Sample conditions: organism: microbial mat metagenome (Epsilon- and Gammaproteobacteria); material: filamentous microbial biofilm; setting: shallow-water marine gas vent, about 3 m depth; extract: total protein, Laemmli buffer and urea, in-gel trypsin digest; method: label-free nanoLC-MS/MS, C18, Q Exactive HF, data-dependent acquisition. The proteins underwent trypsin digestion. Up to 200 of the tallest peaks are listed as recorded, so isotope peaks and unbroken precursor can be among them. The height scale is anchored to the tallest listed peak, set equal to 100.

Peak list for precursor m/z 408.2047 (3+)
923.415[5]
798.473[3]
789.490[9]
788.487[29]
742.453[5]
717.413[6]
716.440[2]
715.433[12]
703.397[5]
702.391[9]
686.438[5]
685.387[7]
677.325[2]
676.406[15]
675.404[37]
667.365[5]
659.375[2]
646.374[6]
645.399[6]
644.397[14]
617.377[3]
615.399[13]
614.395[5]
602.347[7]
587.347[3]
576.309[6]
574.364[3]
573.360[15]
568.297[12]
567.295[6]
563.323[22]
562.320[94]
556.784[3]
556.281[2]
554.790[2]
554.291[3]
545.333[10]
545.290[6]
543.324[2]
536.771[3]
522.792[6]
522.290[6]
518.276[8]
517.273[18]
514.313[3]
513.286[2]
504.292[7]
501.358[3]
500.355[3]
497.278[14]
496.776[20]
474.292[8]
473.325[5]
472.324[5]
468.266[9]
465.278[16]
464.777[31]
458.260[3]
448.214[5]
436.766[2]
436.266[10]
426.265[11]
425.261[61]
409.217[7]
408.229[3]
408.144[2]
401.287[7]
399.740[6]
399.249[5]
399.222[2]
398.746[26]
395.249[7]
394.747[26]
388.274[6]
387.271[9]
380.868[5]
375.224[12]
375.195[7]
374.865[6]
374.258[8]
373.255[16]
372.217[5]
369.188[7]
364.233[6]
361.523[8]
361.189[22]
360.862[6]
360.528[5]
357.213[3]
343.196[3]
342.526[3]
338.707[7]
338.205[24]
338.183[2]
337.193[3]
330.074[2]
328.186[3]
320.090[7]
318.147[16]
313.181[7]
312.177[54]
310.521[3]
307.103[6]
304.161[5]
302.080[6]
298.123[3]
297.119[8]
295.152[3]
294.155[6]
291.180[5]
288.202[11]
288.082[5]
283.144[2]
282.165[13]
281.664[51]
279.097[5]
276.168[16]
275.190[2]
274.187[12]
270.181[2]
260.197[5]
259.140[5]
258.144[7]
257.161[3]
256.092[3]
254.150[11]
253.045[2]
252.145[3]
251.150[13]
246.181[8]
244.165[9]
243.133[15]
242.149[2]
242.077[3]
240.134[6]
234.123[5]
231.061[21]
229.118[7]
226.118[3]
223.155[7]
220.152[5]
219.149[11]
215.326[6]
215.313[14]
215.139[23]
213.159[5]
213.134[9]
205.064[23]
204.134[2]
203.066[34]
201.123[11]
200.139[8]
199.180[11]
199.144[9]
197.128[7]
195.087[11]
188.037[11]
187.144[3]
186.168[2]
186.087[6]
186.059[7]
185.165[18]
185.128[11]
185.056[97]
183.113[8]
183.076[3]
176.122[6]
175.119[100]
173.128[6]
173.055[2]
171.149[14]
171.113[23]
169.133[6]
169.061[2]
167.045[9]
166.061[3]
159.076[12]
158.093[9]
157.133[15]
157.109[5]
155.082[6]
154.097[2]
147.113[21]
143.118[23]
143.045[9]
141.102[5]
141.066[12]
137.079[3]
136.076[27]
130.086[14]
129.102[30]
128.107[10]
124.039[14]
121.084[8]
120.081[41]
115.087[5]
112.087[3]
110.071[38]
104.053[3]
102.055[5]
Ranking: {"DN[+0.9840]GM[+15.9949]LLHIHR": "98%"}
Precursor mass error: -0.1 ppm; Bond coverage: 9 of 9; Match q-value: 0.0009; Neutral mass: 1221.592 Da
Labelled peaks:
mz,ion
104.053,imm M
110.071,imm H
112.087,imm R-NH3
157.109,y1-H2O
158.093,y1-NH3
175.119,y1
176.122,y1 isotope
203.066,a2
213.134,y3++
231.061,b2
281.664,y4++
282.165,y4++ isotope
288.082,b3
295.152,y2-NH3
312.177,y2
313.181,y2 isotope
318.147,internal GM[+15.9949]L
320.090,internal N[+0.9840]GM[+15.9949]
338.205,y5++
338.707,y5++ isotope
364.233,internal LLH
394.747,y6++
395.249,y6++ isotope
425.261,y3
426.265,y3 isotope
436.266,y7-CH4SO++
436.766,y7-CH4SO++ isotope
464.777,y8-CH4SO++
465.278,y8-CH4SO++ isotope
468.266,y7++
496.776,y8++
497.278,y8++ isotope
522.290,y9-CH4SO++
522.792,y9-CH4SO++ isotope
545.290,y4-NH3
554.291,y9++
554.790,y9++ isotope
562.320,y4
563.323,y4 isotope
675.404,y5
676.406,y5 isotope
788.487,y6
789.490,y6 isotope